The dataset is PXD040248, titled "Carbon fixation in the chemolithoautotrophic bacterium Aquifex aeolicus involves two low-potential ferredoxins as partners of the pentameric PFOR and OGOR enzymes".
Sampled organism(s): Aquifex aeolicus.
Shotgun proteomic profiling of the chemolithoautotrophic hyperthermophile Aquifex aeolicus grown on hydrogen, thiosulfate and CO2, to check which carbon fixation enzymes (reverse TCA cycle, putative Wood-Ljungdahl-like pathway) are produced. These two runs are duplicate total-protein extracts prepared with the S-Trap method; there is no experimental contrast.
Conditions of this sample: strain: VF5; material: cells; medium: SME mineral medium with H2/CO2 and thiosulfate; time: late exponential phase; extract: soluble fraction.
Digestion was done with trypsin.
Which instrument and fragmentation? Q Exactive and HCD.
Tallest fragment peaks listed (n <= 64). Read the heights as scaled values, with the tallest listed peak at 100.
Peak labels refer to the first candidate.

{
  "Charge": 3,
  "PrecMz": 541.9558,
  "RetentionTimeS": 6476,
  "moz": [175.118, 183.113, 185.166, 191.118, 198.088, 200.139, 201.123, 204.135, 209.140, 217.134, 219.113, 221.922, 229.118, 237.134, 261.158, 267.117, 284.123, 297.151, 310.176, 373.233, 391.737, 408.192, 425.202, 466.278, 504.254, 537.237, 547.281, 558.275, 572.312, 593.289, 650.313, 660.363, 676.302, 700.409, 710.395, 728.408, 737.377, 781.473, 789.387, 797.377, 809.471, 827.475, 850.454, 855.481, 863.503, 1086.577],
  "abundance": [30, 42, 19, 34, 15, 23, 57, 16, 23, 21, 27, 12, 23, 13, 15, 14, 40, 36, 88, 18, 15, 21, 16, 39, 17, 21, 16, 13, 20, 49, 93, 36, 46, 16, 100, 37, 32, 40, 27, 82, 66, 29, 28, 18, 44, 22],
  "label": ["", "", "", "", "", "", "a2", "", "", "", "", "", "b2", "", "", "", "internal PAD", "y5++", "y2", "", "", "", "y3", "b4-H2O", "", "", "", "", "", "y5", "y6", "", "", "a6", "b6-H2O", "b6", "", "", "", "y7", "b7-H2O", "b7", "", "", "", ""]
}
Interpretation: EVVRPFVFGPADYK (confidence 99%)
Mods: none | Theoretical neutral mass: 1622.8457 Da | Precursor mass error: -0.1 ppm | Explained intensity: 51% | Bond coverage: 7 of 13